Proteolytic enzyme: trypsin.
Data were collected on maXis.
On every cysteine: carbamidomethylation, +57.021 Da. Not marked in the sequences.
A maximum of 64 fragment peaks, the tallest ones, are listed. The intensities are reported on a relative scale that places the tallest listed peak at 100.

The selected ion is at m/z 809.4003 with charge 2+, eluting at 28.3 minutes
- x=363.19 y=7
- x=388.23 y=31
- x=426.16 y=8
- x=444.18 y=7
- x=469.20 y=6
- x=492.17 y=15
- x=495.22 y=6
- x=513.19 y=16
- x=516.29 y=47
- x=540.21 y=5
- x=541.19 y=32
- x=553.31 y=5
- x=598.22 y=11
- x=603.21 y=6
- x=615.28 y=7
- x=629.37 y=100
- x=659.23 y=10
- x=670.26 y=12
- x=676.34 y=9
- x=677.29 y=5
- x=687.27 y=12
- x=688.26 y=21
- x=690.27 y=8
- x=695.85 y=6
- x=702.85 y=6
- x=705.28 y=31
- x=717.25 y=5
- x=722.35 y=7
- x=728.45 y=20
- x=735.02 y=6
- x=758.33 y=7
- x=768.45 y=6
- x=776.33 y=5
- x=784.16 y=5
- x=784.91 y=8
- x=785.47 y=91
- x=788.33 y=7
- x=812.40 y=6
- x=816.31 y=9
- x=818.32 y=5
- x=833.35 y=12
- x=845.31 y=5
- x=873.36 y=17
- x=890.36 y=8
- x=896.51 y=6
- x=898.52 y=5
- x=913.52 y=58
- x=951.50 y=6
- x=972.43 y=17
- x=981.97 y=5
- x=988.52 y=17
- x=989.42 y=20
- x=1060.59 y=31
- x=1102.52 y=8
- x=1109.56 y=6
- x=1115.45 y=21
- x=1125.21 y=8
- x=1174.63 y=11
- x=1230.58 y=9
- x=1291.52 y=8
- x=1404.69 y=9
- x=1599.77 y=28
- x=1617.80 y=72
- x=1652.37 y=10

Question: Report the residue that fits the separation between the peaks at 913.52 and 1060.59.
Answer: Taking the difference yields 147.07, in agreement with phenylalanine (F), residue mass 147.07.

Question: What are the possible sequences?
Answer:
1) GGVN[Deamidated]DNFQGVLQNVR, probability 0.98

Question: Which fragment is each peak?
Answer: y(5) (629.37), y(7) (785.47), parent (1617.80), y(8) (913.52), y(4) (516.29), b(6)-NH3 (541.19), y(9) (1060.59), b(7) (705.28), y(3) (388.23), b(7)-NH3 (688.26), b(10) (989.42), y(6) (728.45), int. N[Deamidated]DNF (492.17), b(7)-H2O (687.27), b(8) (833.35), y(10) (1174.63), y(12) (1404.69), b(8)-NH3 (816.31), b(12) (1230.58), b(11) (1102.52), b(5)-H2O (426.16), b(9) (890.36), b(5) (444.18), y(12)++ (702.85), y(8)-NH3 (896.51), b(6)-H2O (540.21), a(7) (677.29)